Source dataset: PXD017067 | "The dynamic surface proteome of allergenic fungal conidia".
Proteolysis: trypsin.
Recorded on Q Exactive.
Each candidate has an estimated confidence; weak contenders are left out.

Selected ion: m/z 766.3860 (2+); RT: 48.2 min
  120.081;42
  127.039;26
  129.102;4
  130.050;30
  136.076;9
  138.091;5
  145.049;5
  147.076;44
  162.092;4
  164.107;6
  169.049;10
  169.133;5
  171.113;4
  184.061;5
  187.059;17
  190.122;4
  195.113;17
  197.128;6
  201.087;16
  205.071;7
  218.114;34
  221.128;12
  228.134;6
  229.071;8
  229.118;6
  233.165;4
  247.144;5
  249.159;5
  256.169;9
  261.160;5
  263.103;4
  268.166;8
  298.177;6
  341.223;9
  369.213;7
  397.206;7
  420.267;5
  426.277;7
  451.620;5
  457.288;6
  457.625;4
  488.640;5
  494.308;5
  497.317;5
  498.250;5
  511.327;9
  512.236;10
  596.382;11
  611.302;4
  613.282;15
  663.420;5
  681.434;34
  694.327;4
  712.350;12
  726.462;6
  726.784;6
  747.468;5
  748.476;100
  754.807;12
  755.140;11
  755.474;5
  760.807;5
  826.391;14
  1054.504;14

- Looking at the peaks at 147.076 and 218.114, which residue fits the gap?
  Peak-to-peak difference 71.038; matches alanine (A), residue mass 71.037.

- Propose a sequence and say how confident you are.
  TPVAEDVNIDFIAQ - very high, 99%

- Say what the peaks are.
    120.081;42 immonium F
  127.039;26 unknown
  129.102;4 unknown
  130.050;30 y1-17
  136.076;9 unknown
  138.091;5 unknown
  145.049;5 unknown
  147.076;44 y1
  162.092;4 unknown
  164.107;6 unknown
  169.049;10 unknown
  169.133;5 unknown
  171.113;4 a2
  184.061;5 unknown
  187.059;17 unknown
  190.122;4 unknown
  195.113;17 unknown
  197.128;6 unknown
  201.087;16 y2-17
  205.071;7 unknown
  218.114;34 y2
  221.128;12 unknown
  228.134;6 unknown
  229.071;8 unknown
  229.118;6 unknown
  233.165;4 unknown
  247.144;5 unknown
  249.159;5 unknown
  256.169;9 unknown
  261.160;5 unknown
  263.103;4 unknown
  268.166;8 int(PVA)
  298.177;6 b3
  341.223;9 unknown
  369.213;7 b4
  397.206;7 int(PVAE)
  420.267;5 unknown
  426.277;7 unknown
  451.620;5 unknown
  457.288;6 unknown
  457.625;4 unknown
  488.640;5 unknown
  494.308;5 unknown
  497.317;5 unknown
  498.250;5 unknown
  511.327;9 unknown
  512.236;10 int(PVAED)
  596.382;11 unknown
  611.302;4 int(PVAEDV)
  613.282;15 b6
  663.420;5 unknown
  681.434;34 unknown
  694.327;4 unknown
  712.350;12 b7
  726.462;6 unknown
  726.784;6 unknown
  747.468;5 unknown
  748.476;100 unknown
  754.807;12 unknown
  755.140;11 unknown
  755.474;5 unknown
  760.807;5 unknown
  826.391;14 b8
  1054.504;14 b10

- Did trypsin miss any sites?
  It has none.

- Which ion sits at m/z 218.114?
  m/z 218.114 corresponds to y2, i.e. the last 2 residues (AQ), charge 1+.

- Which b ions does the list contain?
  b3, b4, b6, b7, b8 and b10.